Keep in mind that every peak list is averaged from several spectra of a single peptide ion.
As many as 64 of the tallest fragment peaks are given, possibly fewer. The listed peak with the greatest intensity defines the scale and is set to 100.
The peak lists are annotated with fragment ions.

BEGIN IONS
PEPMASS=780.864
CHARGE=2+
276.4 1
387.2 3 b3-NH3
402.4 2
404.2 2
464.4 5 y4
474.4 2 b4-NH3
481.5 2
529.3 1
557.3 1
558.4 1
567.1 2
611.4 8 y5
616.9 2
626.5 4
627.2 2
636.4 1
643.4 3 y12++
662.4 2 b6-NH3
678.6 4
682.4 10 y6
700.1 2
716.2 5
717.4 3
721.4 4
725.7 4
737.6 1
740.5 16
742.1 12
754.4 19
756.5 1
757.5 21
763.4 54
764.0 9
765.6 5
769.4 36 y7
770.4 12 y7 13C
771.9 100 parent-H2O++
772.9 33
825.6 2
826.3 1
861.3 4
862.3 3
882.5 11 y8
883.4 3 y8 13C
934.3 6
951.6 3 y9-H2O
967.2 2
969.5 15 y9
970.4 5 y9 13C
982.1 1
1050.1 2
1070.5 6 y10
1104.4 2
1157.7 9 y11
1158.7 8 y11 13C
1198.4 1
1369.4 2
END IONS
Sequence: QFQSTSISAM(+15.99)TSEK
Reliability: high, 99%
Modified residues: oxidation on M10
Formula: C64H105N17O26S
Backbone bonds with an ion: 9 of 13
Protein match: Uncharacterized AAA domain-containing protein C328.04 (SPAC328.04, Q9P3U2)
Location: 413-426

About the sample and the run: Source organism: Schizosaccharomyces pombe. Fragmentation | CID. The fragment scans are low resolution (about ±0.5 m/z).